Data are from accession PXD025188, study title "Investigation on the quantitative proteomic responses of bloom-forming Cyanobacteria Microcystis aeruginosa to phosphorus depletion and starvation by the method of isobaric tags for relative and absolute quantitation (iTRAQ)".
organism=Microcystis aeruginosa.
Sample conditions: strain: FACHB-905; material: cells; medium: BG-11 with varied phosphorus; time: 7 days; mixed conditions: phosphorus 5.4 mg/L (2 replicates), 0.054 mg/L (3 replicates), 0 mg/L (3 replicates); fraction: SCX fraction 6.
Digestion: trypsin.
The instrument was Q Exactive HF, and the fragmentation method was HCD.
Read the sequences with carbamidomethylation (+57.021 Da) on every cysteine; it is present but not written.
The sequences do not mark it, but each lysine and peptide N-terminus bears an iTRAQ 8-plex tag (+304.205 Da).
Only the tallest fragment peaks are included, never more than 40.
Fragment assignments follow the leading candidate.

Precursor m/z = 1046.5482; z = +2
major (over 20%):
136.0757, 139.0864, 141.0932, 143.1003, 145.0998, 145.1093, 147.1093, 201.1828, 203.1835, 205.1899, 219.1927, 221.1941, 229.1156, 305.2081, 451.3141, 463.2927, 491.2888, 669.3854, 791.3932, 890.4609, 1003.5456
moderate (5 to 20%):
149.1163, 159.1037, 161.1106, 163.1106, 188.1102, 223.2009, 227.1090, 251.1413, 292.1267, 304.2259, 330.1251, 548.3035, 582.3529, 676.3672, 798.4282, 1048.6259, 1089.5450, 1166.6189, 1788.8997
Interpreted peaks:
451.31  y1 +K
582.35  y2 +M
669.39  y3 +S
798.43  y4 +E
1089.55  y6 +YQ
491.29  b1 +W
676.37  b3 +GQ
791.39  b4 +D
890.46  b5 +V
1003.55  b6 +L
463.29  a1
136.08  immonium Y
305.21  cleaved tag
Putative peptide: WGQDVLYQESMK [99%]
Chemical formula: C80[13C]14H146N22[15N]2O27S; Calculated mass: 2091.0920 Da; Intensity explained: 35%; Bonds covered: 9 of 11; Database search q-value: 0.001; Protein match: Glucose 6-phosphate dehydrogenase assembly protein (opcA, B0JT84); Protein positions: 428-439; Taxon: Microcystis aeruginosa; Measured neutral mass: 2091.082 Da